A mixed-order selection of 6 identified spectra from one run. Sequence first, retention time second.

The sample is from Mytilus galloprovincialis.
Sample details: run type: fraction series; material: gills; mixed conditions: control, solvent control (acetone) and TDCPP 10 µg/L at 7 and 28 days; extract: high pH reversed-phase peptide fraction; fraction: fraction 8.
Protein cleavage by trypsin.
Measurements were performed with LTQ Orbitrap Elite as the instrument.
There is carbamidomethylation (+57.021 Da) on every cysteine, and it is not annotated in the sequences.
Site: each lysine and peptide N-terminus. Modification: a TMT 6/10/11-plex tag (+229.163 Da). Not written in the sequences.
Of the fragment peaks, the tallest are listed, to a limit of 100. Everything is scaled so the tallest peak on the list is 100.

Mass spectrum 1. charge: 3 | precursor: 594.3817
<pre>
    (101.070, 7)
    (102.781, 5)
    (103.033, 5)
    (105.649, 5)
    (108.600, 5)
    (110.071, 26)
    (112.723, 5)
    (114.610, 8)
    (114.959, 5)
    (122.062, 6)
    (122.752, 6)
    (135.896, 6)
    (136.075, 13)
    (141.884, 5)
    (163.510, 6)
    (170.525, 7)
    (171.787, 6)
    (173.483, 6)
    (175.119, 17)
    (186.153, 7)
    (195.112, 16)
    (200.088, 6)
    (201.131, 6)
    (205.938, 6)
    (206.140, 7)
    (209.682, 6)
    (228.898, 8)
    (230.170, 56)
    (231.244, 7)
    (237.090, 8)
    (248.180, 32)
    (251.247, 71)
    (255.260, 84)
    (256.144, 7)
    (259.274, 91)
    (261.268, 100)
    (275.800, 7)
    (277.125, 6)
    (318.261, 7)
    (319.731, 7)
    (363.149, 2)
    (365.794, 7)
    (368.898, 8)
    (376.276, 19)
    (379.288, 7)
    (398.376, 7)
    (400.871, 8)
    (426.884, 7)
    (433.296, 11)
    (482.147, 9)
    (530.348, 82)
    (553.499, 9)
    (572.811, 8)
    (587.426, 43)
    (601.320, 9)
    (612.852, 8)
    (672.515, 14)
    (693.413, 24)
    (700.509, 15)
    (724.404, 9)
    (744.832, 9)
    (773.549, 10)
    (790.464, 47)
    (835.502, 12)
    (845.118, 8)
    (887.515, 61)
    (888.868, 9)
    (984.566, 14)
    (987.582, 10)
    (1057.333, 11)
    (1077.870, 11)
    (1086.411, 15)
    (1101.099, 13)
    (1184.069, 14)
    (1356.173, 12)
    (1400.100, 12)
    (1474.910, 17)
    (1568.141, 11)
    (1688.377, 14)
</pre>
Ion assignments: 376.276 [y1] | 433.296 [y2] | 530.348 [y3] | 693.413 [y4] | 790.464 [y5] | 887.515 [y6] | 984.566 [y7] | 587.426 [b1] | 700.509 [b2] | 672.515 [a2] | 136.075 [Y immonium] | 230.170 [whole tag]
Sequence: KIPPPPYPGK
Confidence: 99%
Eluted at 97.7 min

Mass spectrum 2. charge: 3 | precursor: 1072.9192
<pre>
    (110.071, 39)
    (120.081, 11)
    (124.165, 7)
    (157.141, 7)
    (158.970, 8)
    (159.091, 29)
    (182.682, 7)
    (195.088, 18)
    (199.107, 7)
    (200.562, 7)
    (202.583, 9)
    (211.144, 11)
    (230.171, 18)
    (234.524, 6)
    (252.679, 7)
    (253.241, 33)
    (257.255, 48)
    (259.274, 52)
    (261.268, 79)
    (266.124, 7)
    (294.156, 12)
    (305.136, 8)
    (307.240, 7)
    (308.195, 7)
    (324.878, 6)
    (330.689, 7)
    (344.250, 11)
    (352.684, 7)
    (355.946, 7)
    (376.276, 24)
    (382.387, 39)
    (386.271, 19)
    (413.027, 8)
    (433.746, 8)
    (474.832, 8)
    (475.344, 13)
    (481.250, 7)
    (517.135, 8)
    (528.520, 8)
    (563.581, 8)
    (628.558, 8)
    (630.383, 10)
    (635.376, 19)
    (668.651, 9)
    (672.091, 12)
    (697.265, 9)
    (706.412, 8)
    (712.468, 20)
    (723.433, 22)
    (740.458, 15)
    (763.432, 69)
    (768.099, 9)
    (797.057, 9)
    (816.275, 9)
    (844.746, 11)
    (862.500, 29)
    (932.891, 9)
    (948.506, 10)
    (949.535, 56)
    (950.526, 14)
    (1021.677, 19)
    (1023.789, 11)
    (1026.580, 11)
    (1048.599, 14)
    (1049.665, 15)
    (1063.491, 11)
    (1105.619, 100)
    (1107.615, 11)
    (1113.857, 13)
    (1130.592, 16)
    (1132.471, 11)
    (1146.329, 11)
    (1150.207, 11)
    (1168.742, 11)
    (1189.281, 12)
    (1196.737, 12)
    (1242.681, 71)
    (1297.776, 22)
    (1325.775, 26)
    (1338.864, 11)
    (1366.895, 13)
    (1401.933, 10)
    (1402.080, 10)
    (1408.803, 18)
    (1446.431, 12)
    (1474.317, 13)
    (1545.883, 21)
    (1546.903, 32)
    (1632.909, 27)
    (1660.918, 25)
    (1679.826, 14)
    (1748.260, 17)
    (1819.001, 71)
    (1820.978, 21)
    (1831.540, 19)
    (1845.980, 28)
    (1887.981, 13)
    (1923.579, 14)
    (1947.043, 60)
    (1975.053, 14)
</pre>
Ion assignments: 376.276 [y1] | 475.344 [y2] | 635.376 [y3] | 706.412 [y4] | 763.432 [y5] | 862.500 [y6] | 949.535 [y7] | 1048.599 [y8] | 1105.619 [y9] | 1242.681 [y10] | 386.271 [b1] | 740.458 [b5] | 1049.665 [b8] | 1196.737 [b9] | 1325.775 [b10] | 1660.918 [b13] | 1975.053 [b15] | 723.433 [b5-NH3] | 1408.803 [b11-H2O] | 712.468 [a5] | 1021.677 [a8] | 1168.742 [a9] | 1297.776 [a10] | 294.156 [internal-HGV] | 110.071 [H immonium] | 120.081 [F immonium] | 159.091 [W immonium] | 230.171 [whole tag]
Sequence: RPTGVPLVFETFSWQHGVSVGACVK
Confidence: 99%
Eluted at 163.7 min

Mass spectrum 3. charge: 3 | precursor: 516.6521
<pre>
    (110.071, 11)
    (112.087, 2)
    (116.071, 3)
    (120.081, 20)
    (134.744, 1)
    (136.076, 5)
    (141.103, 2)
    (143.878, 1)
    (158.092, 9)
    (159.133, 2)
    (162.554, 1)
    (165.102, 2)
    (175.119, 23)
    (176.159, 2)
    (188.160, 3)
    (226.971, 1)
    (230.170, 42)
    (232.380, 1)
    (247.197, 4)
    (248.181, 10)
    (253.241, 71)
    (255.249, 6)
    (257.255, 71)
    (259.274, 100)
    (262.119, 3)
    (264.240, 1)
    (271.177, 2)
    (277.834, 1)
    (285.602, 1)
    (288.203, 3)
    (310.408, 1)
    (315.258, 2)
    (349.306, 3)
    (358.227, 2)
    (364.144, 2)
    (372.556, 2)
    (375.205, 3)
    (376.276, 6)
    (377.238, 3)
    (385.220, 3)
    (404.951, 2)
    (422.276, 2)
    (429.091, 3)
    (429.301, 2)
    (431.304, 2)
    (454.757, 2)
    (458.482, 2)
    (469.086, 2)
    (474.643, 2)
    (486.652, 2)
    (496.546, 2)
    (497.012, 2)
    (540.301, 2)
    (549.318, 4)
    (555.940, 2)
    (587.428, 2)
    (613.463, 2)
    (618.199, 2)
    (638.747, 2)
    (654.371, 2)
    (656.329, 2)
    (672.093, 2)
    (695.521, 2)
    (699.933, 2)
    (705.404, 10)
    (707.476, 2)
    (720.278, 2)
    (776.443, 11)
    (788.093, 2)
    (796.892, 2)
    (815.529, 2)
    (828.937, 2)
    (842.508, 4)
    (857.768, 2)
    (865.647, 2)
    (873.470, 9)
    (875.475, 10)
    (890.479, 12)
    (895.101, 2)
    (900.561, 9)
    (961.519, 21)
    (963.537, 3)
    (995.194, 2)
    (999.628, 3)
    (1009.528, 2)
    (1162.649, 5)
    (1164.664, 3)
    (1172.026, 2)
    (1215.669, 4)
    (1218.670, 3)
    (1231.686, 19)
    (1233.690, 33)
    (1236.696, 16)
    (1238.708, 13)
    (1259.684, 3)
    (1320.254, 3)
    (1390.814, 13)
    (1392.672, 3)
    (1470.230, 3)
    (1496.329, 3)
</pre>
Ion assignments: 175.119 [y1] | 288.203 [y2] | 549.318 [y4] | 705.404 [y6] | 776.443 [y7] | 890.479 [y8] | 961.519 [y9] | 587.428 [b1] | 422.276 [b4++] | 900.561 [b5] | 999.628 [b6] | 158.092 [y1-NH3] | 271.177 [y2-NH3] | 385.220 [y3-NH3] | 112.087 [R-NH3 immonium] | 120.081 [F immonium] | 230.170 [whole tag]
Sequence: KANAGVFNLR
Confidence: 99%
Eluted at 86.9 min

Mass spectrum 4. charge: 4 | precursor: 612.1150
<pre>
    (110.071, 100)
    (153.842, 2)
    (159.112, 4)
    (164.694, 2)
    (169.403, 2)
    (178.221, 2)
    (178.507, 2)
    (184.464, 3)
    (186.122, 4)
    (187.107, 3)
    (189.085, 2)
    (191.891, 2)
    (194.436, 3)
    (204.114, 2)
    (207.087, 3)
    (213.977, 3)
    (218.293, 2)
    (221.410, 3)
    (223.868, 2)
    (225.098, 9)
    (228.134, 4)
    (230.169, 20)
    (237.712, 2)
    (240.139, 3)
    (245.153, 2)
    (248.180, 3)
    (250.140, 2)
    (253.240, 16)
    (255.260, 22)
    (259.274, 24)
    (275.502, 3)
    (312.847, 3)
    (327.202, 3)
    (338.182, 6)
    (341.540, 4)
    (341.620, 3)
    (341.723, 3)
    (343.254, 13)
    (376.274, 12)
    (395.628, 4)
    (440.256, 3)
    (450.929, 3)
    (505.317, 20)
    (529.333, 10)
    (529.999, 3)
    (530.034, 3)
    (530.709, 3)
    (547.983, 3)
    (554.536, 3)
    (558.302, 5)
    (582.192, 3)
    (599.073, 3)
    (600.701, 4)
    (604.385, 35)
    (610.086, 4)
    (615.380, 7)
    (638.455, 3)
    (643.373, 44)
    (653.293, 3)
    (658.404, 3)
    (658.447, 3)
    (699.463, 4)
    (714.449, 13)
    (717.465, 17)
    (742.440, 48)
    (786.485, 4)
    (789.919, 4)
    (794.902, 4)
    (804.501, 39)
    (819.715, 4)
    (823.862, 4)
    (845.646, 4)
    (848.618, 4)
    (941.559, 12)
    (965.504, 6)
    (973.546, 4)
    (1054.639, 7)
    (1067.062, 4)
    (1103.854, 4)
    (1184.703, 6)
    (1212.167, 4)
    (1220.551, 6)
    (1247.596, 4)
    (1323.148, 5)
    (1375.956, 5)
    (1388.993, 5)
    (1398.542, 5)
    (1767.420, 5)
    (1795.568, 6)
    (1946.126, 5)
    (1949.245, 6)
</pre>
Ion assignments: 376.274 [y1] | 505.317 [y2] | 604.385 [y3] | 717.465 [y4] | 804.501 [y5] | 941.559 [y6] | 1054.639 [y7] | 343.254 [b1] | 529.333 [b2] | 643.373 [b3] | 742.440 [b4] | 440.256 [b5++] | 547.983 [b12+++] | 699.463 [y4-H2O] | 786.485 [y5-H2O] | 615.380 [a3] | 714.449 [a4] | 159.112 [internal-SV-CO] | 187.107 [internal-SV] | 207.087 [internal-HS-H2O] | 225.098 [internal-HS] | 228.134 [internal-LN] | 327.202 [internal-VLN] | 338.182 [internal-LHS] | 110.071 [H immonium] | 230.169 [whole tag]
Sequence: IWNVHSVLNVLHSLVEK
Confidence: 99%
Eluted at 208.3 min

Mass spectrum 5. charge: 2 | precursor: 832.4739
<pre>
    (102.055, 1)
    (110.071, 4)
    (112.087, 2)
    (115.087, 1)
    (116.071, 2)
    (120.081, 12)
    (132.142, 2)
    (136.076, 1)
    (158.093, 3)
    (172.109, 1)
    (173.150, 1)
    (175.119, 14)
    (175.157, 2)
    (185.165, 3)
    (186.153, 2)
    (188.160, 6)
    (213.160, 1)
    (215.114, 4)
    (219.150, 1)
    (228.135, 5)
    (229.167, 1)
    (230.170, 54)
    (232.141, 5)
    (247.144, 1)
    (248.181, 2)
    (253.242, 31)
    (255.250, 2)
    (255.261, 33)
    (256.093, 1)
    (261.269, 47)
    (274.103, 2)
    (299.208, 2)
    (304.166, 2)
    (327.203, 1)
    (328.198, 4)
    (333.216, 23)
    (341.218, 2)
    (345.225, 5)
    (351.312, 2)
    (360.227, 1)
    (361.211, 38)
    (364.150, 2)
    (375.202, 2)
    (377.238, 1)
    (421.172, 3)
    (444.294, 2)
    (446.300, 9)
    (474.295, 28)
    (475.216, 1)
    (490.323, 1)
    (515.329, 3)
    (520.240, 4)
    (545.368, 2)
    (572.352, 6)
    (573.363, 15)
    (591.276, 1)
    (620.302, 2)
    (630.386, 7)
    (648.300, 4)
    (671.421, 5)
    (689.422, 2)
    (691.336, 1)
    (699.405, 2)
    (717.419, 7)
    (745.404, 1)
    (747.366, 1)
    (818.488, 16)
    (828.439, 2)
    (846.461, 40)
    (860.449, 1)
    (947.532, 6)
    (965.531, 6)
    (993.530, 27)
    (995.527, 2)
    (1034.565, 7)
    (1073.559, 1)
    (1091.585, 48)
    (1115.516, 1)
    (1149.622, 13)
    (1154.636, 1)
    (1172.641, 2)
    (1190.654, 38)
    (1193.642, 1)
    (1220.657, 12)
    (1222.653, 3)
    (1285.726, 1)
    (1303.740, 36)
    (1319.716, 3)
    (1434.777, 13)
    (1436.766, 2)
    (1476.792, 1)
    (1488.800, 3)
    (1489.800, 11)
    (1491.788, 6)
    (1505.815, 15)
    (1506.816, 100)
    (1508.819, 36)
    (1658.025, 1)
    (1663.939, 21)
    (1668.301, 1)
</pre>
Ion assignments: 175.119 [y1] | 232.141 [y2] | 345.225 [y3] | 444.294 [y4] | 515.329 [y5] | 572.352 [y6] | 671.421 [y7] | 818.488 [y8] | 947.532 [y9] | 1034.565 [y10] | 1091.585 [y11] | 1190.654 [y12] | 1303.740 [y13] | 361.211 [b1] | 474.295 [b2] | 573.363 [b3] | 630.386 [b4] | 717.419 [b5] | 846.461 [b6] | 993.530 [b7] | 1149.622 [b9] | 1220.657 [b10] | 1319.716 [b11] | 158.093 [y1-NH3] | 215.114 [y2-NH3] | 328.198 [y3-NH3] | 1172.641 [y12-H2O] | 1285.726 [y13-H2O] | 699.405 [b5-H2O] | 333.216 [a1] | 446.300 [a2] | 545.368 [a3] | 689.422 [a5] | 965.531 [a7] | 1663.939 [precursor] | 185.165 [internal-LV-CO] | 213.160 [internal-LV] | 219.150 [internal-FV-CO] | 228.135 [internal-VGA] | 247.144 [internal-FV] | 256.093 [internal-GSE-H2O] | 274.103 [internal-GSE] | 304.166 [internal-FVG] | 327.203 [internal-VGAV] | 341.218 [internal-GAVI] | 364.150 [internal-SEF] | 375.202 [internal-FVGA] | 421.172 [internal-GSEF] | 102.055 [E immonium] | 112.087 [R-NH3 immonium] | 120.081 [F immonium] | 230.170 [whole tag]
Sequence: MLVGSEFVGAVIGR
Confidence: 99%
Eluted at 184.5 min

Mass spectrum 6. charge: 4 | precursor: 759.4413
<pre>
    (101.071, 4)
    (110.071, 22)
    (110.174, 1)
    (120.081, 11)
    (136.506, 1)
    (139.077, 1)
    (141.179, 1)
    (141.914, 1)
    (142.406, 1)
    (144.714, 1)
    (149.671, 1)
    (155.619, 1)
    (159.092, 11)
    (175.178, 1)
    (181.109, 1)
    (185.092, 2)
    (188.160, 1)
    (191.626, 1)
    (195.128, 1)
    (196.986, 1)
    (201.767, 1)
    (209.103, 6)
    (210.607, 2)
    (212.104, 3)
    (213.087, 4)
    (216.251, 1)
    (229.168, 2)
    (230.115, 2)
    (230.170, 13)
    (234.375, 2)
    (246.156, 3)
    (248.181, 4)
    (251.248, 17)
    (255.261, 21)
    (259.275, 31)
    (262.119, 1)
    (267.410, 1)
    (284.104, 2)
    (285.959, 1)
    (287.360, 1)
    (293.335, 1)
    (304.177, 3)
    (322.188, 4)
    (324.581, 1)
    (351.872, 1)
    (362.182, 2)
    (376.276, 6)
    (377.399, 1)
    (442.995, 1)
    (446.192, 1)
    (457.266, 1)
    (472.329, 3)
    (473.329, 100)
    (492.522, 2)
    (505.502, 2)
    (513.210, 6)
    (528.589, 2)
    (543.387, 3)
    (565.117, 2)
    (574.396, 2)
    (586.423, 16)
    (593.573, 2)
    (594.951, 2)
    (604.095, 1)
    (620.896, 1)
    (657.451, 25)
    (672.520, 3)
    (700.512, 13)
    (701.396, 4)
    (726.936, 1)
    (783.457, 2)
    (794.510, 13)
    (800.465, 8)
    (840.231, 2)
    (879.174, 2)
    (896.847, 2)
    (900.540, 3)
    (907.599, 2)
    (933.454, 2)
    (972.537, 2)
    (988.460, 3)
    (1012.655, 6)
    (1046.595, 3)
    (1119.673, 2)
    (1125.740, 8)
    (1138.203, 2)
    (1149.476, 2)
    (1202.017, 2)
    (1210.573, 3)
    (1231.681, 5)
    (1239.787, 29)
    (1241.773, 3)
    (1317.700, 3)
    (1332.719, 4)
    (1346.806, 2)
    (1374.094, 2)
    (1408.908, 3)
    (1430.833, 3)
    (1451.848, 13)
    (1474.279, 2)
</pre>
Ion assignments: 376.276 [y1] | 473.329 [y2] | 657.451 [y4] | 794.510 [y5] | 907.599 [y6] | 700.512 [b2] | 1012.655 [b5] | 1125.740 [b6] | 1239.787 [b7] | 1119.673 [y8-NH3] | 672.520 [a2] | 181.109 [internal-HA-CO] | 185.092 [internal-PD-CO] | 209.103 [internal-HA] | 212.104 [internal-PN] | 213.087 [internal-PD] | 230.115 [internal-TQ] | 262.119 [internal-NF] | 322.188 [internal-LHA] | 513.210 [internal-NPDW] | 101.071 [Q immonium] | 110.071 [H immonium] | 120.081 [F immonium] | 159.092 [W immonium] | 230.170 [whole tag]
Sequence: KIPNTINPDWNFTQLHAIPK
Confidence: 99%
Eluted at 153.1 min